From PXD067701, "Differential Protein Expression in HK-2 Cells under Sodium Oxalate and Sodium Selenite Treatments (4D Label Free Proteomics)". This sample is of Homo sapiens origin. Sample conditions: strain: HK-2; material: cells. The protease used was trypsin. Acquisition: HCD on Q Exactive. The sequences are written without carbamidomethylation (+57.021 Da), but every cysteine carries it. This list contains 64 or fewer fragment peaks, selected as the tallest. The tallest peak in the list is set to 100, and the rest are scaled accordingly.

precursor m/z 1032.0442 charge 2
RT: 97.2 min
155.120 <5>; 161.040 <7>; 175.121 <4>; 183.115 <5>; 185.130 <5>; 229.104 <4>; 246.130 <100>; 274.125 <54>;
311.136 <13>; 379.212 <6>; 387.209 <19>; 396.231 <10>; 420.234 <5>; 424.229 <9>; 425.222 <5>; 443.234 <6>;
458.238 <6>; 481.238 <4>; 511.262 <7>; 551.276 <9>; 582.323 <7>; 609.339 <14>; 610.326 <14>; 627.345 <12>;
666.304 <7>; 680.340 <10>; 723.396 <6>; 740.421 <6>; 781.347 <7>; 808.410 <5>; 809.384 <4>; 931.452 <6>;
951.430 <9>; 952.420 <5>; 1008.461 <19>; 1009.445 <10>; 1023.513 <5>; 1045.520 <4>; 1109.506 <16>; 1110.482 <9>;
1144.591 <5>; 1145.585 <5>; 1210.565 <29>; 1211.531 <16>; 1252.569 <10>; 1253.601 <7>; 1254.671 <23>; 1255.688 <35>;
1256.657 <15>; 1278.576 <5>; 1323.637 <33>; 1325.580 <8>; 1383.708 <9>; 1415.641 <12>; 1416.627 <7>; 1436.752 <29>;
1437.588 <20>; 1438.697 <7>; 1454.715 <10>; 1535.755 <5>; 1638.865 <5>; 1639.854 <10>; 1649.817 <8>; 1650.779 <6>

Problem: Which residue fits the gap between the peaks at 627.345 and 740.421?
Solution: Peak-to-peak difference 113.076; matches leucine or isoleucine (L/I), residue mass 113.084.

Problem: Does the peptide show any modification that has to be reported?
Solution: No reportable modification.

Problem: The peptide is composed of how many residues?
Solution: Residues: 20.

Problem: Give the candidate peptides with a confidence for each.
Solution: LATGANVILTTGGIDDMCLK 0.99

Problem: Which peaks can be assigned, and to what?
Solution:
185.130 → b2
396.231 → b5-H2O
420.234 → y3
511.262 → b6-NH3
551.276 → y4
609.339 → b7-H2O
610.326 → b7-NH3
627.345 → b7
666.304 → y5
723.396 → b8-NH3
740.421 → b8
931.452 → y18-NH3++
951.430 → y8
1008.461 → y9
1023.513 → precursor-NH3++
1109.506 → y10
1210.565 → y11
1323.637 → y12
1535.755 → y14
1649.817 → y15

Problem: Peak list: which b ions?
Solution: b2, b7 and b8.

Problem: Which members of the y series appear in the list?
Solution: y3, y4, y5, y8, y9, y10, y11, y12, y14 and y15.

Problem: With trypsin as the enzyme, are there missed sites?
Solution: Zero missed sites.

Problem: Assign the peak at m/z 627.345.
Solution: m/z 627.345 represents b7, namely the first 7 residues (LATGANV), charge 1+.